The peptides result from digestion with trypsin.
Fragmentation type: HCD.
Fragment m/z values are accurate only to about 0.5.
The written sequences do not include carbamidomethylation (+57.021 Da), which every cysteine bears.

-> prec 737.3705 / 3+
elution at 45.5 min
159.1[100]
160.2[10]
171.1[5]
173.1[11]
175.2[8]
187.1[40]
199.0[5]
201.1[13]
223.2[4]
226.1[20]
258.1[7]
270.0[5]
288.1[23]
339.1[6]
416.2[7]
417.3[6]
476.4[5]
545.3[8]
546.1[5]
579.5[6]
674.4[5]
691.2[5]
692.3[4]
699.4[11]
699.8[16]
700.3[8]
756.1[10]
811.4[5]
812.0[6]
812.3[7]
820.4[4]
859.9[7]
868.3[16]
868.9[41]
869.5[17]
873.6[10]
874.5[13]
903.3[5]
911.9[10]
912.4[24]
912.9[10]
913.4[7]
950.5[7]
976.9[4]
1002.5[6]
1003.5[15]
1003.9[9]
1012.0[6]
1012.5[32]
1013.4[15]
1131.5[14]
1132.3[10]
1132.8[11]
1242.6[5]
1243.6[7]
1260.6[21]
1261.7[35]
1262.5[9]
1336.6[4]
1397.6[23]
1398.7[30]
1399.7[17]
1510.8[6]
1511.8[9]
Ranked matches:
  SVAESPQLHEEESLKEQ[Deamidated]LR (90%)
Elemental formula: C93H152N26O36
Theoretical neutral mass: 2209.0863 Da
Mass error: +1.5 ppm
Explained intensity: 58%
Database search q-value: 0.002
Neutral mass: 2209.090 Da
Stretches of unproven order: S1-V2, S13-L14, K15-Q17
Peaks accounted for: a_2 (159.1) | y_14(2+) (868.9) | b_2 (187.1) | y_10 (1261.7) | y_17(2+) (1012.5) | y_11 (1398.7) | y_15(2+) (912.4) | y_2 (288.1) | y_11 M+1 (1399.7) | y_11(2+) (699.8) | y_8 (1003.5) | y_7 (874.5) | b_7 (699.4) | y_12 (1511.8) | y_17-NH3(2+) or y_17-H2O(2+) (1003.9) | y_10 M+1 (1262.5) | y_1 (175.2) | b_3 (258.1) | y_10-H2O (1243.6) | y_14-H2O(2+) (859.9) | b_8 (812.3) | y_5 (674.4) | y_13-H2O(2+) (811.4) | y_16(2+) (976.9) | b_12 (1336.6) | y_13(2+) (820.4)